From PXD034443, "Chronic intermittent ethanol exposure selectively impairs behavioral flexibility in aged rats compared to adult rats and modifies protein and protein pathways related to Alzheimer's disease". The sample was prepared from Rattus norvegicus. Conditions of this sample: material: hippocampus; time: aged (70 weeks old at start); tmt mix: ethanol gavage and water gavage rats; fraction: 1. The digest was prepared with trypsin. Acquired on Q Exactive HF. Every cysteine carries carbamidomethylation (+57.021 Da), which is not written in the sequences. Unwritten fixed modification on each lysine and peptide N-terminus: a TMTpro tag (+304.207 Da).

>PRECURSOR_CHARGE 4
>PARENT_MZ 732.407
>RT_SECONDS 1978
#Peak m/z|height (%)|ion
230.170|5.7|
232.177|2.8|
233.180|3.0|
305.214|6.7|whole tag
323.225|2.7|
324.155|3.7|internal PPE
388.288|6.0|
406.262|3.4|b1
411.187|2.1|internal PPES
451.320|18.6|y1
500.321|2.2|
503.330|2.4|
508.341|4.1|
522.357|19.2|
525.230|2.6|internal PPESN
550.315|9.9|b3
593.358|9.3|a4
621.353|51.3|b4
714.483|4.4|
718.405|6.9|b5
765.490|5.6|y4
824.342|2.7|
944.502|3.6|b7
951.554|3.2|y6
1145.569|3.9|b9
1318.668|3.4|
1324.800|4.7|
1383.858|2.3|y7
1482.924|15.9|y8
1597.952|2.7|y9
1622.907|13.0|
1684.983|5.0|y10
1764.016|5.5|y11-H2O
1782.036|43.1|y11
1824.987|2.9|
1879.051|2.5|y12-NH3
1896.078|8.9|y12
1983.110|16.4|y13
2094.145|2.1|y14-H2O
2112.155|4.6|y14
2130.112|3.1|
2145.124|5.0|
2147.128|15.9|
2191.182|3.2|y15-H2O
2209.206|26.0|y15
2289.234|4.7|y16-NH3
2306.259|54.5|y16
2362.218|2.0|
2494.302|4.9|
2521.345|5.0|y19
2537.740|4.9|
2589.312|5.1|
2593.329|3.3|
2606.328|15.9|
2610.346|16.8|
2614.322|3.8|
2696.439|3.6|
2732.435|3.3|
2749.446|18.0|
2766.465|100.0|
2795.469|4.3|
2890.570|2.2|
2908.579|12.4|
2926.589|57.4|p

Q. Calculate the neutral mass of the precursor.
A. 2925.599 Da. Working: subtract the proton mass 1.00728 from the m/z, then multiply by 4.

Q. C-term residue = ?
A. It is lysine (K).

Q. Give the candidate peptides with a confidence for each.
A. TSGAPPESNPSDVKGEGTRK (99%)

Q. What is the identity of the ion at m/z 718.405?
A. You are looking at b5 at m/z 718.405, which corresponds to the first 5 residues (TSGAP), charge 1+.

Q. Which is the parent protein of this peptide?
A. Neurofascin (Nfasc, P97685), residues 722 to 741.